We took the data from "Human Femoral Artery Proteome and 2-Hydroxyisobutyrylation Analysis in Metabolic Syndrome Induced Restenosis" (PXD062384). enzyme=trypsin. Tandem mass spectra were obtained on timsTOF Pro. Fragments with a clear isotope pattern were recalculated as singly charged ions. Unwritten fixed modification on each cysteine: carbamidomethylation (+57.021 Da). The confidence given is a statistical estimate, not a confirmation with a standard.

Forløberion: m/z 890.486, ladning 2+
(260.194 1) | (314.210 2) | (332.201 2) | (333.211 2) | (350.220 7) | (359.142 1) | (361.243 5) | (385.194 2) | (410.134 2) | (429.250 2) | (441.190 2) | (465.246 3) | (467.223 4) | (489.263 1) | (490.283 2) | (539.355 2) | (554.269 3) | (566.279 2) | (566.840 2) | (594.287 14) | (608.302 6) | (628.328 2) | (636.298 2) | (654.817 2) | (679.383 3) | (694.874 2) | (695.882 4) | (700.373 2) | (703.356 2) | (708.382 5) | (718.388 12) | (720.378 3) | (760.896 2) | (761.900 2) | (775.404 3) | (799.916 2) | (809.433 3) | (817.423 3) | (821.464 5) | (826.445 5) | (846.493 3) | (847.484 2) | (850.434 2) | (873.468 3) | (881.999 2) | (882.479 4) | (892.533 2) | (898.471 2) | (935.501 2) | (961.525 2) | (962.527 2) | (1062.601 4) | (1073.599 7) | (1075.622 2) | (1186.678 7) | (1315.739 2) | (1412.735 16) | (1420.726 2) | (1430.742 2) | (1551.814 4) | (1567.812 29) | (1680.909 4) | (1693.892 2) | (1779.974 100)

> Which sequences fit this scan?
VLHDEILNKPMETLK
Confidence: 99%

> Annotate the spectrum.
y2+ 260.194
y3+ 361.243
y4+ 490.283
y6+ 718.388
y9+ 1073.599
y10+ 1186.678
y11+ 1315.739
y12+ 1430.742
y13+ 1567.812
y14+ 1680.909
b3+ 350.220
b4+ 465.246
b5+ 594.287
b9+ 1062.601
b13++ 760.896
b14++ 817.423
y6-H2O+ 700.373
y12-H2O+ 1412.735
y13-H2O++ 775.404
parent+ 1779.974

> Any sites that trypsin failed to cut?
Missed cleavages: none.

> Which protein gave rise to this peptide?
UDP-N-acetylglucosamine transporter (SLC35A3, Q9Y2D2), residues 72 to 86.

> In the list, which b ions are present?
b3, b4, b5, b9, b13 and b14.